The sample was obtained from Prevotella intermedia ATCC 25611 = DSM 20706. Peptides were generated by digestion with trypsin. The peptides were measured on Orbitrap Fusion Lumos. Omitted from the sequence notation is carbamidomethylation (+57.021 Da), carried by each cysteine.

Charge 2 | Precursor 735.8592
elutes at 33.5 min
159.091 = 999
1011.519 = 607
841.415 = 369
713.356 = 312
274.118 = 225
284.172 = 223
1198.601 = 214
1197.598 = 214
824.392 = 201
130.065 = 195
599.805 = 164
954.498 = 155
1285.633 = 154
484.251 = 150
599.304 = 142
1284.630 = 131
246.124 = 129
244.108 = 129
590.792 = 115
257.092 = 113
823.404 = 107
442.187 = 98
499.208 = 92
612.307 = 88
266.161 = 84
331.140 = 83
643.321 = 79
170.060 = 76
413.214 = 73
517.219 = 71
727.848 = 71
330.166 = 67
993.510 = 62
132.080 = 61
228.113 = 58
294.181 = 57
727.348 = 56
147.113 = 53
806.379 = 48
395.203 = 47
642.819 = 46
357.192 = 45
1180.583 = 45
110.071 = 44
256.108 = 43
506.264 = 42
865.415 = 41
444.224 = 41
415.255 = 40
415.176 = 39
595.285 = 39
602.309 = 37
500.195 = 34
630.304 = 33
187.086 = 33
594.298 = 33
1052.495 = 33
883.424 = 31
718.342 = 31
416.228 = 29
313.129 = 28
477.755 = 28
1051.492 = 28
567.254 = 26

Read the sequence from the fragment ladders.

A precursor at m/z 735.8592 with charge 2+ means a neutral mass of 1469.704 Da.

y ladder from the C-terminus, baseline water + proton = 19.018:
y1 147.113: +128.095 = K
y2 284.172: +137.059 = H
y3 413.214: +129.042 = E
y4 484.251: +71.037 = A
y5 612.307: +128.056 = Q
y6 713.356: +101.049 = T
y7 841.415: +128.059 = Q
y8 954.498: +113.083 = L/I
y9 1011.519: +57.021 = G
y10 1197.598: +186.079 = W
y11 1284.630: +87.032 = S
The last y ion falls 186.08 short of MH+, which corresponds to W

Starting from a proton (1.007), the b series reads from the N-terminus:
b2 274.118: +273.111 = possibly C(+57.02) + L/I, or S + W (order not shown)
b4 517.219: +243.101 = possibly D + Q, or E + N, or G + W (order not shown)
b5 630.304: +113.085 = L/I

The peptide in the match is WSWGIQTQAEHK, at 1469.705 Da by calculation. The masses do not tell L from I, so that choice is not read from the ladders.

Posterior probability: 99%
Labelled peaks: 110.071 = imm H | 147.113 = y1 | 159.091 = imm W | 244.108 = internal WG | 246.124 = a2 | 256.108 = b2-H2O | 266.161 = y2-H2O | 274.118 = b2 | 284.172 = y2 | 313.129 = internal SWG-H2O | 331.140 = internal SWG | 357.192 = internal WGI | 395.203 = y3-H2O | 413.214 = y3 | 442.187 = b3-H2O | 444.224 = internal SWGI | 477.755 = y8²⁺ | 484.251 = y4 | 499.208 = b4-H2O | 506.264 = y9²⁺ | 517.219 = b4 | 590.792 = y10-NH3²⁺ | 594.298 = y5-H2O | 595.285 = y5-NH3 | 599.304 = y10²⁺ | 599.805 = y10²⁺ M+1 | 602.309 = a5 | 612.307 = y5 | 630.304 = b5 | 642.819 = y11²⁺ | 713.356 = y6 | 727.348 = precursor-NH3²⁺ | 727.848 = precursor-NH3²⁺ M+1 | 823.404 = y7-H2O | 824.392 = y7-NH3 | 841.415 = y7 | 954.498 = y8 | 993.510 = y9-H2O | 1011.519 = y9 | 1180.583 = y10-NH3 | 1197.598 = y10 | 1198.601 = y10 M+1 | 1284.630 = y11 | 1285.633 = y11 M+1